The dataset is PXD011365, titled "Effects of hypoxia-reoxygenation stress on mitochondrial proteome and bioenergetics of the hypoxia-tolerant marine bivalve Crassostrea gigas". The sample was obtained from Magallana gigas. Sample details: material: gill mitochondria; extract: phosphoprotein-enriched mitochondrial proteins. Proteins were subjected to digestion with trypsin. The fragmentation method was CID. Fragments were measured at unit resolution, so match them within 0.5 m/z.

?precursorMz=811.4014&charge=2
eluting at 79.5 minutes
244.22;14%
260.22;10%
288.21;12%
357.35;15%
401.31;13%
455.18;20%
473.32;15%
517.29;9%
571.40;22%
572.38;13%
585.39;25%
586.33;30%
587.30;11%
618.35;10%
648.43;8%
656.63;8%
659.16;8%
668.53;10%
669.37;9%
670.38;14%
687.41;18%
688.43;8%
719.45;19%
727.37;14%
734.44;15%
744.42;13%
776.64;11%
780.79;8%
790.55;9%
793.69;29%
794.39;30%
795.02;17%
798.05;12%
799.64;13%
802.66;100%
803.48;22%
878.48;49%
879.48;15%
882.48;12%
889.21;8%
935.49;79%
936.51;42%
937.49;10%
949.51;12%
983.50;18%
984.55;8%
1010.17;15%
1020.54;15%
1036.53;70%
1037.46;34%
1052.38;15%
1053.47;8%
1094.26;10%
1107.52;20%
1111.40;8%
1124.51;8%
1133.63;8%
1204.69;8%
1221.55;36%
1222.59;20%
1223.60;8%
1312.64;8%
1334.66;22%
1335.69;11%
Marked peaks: y4 = 517.29; y5 +T = 618.35; y7 +PY = 878.48; y8 +G = 935.49; y9 +T = 1036.53; y10 +A = 1107.52; y11 +N = 1221.55; b3 +C(pam)II = 401.31; b5 +NA = 586.33; b6 +T = 687.41; b7 +G = 744.42; b6-NH3 = 670.38; b7-NH3 = 727.37; a2 = 260.22; b2 or y2 = 288.21; y12 or b12 = 1334.66; precursor-H2O 2+ = 802.66; b5 isotope = 587.30; b6 isotope = 688.43; y7 isotope = 879.48; y8 isotope = 936.51; y9 isotope = 1037.46; y11 isotope = 1222.59
Likeliest peptide: C(pam)IINATGPYTDNIR - likely